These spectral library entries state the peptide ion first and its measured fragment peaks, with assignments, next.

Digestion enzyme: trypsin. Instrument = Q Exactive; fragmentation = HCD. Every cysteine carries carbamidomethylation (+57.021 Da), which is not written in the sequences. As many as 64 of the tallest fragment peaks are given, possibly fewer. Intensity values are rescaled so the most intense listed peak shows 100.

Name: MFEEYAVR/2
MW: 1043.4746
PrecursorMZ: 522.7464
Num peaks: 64
74.061 5
84.045 6 immonium E-H2O
84.081 13
86.097 100
87.056 3
102.055 9 immonium E
104.053 82 immonium M
110.072 8
112.087 3 immonium R-NH3
120.081 51 immonium F
129.102 15
130.065 5
130.086 6
132.081 7
136.076 31 immonium Y
143.118 7 internal AV-CO
147.113 11
157.097 3
158.092 4 y1-NH3
159.113 4
166.086 4
169.097 3
171.113 6 internal AV
171.149 5
173.128 3
175.119 32 y1
177.102 4
183.113 4
185.165 3
187.108 4
187.144 4
199.108 3
199.180 4
201.123 5
206.100 37
215.139 4
233.165 3
235.108 4 internal YA
249.123 10 internal FE-CO
251.121 99 a2
257.160 6 y2-NH3
259.092 4 internal EE
274.187 5 y2
277.118 9 internal FE
279.116 16 b2
328.198 4 y3-NH3
342.129 3
345.224 9 y3
379.711 4
404.145 4
408.159 3 b3
508.287 23 y4
550.272 3
590.323 3
619.319 3 y5-H2O
625.352 3
637.330 30 y5
661.362 3
720.380 3
748.361 7 y6-H2O
758.407 3
766.372 60 y6
799.466 3
913.440 26 y7
Match probability: 99%

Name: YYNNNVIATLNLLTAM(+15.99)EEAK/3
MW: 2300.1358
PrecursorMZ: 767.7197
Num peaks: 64
175.119 24
187.144 20
199.180 64
200.139 18 y2-H2O
213.087 12
215.139 20
218.150 18 y2
227.175 47
228.134 27
229.093 17
259.074 18
268.165 19
272.171 10
277.085 23
288.202 13
299.139 46 a2
316.096 24
327.133 12 b2
328.162 10 internal NNV
329.181 21 y3-H2O
343.135 12 internal NNN
347.192 10 y3
352.132 13
356.218 22
401.286 26
435.169 22
442.204 19 internal NNNV
463.164 20
476.235 14 y4
503.293 10
513.303 11
516.314 17
518.248 10
559.272 14 y5-CH4SO
617.361 66
623.269 22 y5
630.309 23 y6-CH4SO
666.357 13
669.262 13 b5
694.307 37 y6
723.311 11
730.445 98
731.356 55 y7-CH4SO
734.276 10
736.431 12
737.392 16
751.303 24 b6-NH3
795.354 94 y7
829.513 100
836.462 11
844.440 38 y8-CH4SO
864.389 11 b7-NH3
908.438 64 y8
976.582 30
1021.524 16 y9
1033.603 98
1035.491 15 b9-H2O
1036.480 13 b9-NH3
1071.567 17 y10-CH4SO
1116.641 26
1135.564 18 y10
1180.639 29
1245.685 27
1309.681 25
Match probability: 99%